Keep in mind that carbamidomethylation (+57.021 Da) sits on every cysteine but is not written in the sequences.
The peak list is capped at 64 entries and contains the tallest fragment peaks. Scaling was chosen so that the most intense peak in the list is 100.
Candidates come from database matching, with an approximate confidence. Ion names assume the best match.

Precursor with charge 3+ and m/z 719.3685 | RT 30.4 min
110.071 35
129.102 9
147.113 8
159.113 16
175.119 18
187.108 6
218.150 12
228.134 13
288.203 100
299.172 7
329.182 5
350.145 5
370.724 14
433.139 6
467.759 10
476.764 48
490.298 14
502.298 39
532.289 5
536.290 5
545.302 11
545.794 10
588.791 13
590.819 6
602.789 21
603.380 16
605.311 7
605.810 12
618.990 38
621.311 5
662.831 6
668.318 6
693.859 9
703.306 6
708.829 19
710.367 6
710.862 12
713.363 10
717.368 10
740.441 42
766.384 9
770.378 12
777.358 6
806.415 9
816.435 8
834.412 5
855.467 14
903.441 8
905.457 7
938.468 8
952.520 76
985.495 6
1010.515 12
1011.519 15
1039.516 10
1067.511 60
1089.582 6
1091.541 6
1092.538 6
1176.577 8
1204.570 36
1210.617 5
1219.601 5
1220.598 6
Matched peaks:
175.119 → y1 +R
490.298 → y4 +TIT
603.380 → y5 +L
740.441 → y6 +H
370.724 → y6^2
855.467 → y7 +D
952.520 → y8 +P
476.764 → y8^2
1089.582 → y9 +H
693.859 → y12^2 +PAE
806.415 → y14^2 +PQ
618.990 → y16^3 +SR
985.495 → y17^2 +D
187.108 → b2 +SV
770.378 → b7
938.468 → b9 +PA
1067.511 → b10 +E
1204.570 → b11 +H
602.789 → b11^2
708.829 → b13^2 +PD
777.358 → b14^2 +H
467.759 → y8-H2O^2
536.290 → y9-H2O^2
159.113 → a2
1039.516 → a10
1176.577 → a11
713.363 → p-H2O^3
350.145 → int(HPD)
110.071 → Imm-H
Assignment: SVDSRPQPAEHPDHLTITR, near certain, 99%
Modifications: none
Matched intensity: 59%
Backbone bonds with an ion: 12 of 18
Protein match: Centrosomal protein of 170 kDa (Cep170, Q6A065)
Position in protein: 1384-1402
Species: Mus musculus
Observed mass: 2155.084 Da
Stretches of unproven order: S1-V2, S4-R5, P6-Q7, P8-A9, T16-T18

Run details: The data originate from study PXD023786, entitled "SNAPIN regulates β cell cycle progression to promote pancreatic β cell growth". Organism of origin: Mus musculus. Sample conditions: strain: Min6; material: pancreatic beta cell line cells; treatment: anti-Flag pull-down; extract: Flag immunoprecipitation eluate. The digest was prepared with trypsin. MS2 spectra: HCD, acquired on Orbitrap Fusion Lumos.